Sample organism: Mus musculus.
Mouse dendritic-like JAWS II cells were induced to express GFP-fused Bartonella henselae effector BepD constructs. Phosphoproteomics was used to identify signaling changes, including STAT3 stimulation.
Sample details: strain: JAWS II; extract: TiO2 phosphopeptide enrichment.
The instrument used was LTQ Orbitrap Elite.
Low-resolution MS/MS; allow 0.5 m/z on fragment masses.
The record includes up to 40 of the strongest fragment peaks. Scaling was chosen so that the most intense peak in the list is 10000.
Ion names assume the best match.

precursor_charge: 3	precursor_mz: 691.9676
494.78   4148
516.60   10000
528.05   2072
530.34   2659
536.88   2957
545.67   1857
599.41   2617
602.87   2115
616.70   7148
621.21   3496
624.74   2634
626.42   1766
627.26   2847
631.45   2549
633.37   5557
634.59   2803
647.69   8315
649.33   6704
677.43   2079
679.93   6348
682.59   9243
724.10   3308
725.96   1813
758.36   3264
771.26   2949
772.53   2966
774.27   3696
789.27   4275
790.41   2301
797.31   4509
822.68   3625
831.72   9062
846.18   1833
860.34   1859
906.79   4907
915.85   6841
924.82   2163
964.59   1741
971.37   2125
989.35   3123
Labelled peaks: 530.34: b4; 789.27: b7; 860.34: b8; 989.35: b9; 545.67: b10(2+); 797.31: b14(2+); 964.59: b17(2+); 758.36: y7-H3PO4; 771.26: b7-H2O; 971.37: b9-H2O; 536.88: b10-H2O(2+); 790.41: b7 M+1
Proposed sequence: EREDSGDAETQAFRS[+79.9663]PAK, 0.98
PTMs: phosphorylation on S15
Elemental formula: C81H129N26O36P
Share of listed intensity explained: 22%
Source protein: Bromodomain-containing protein 7 (Brd7, O88665)
Measured neutral mass: 2072.881 Da
Residues whose order the peaks leave open: E1-D4, S5-D7, Q11-R14, S15-A17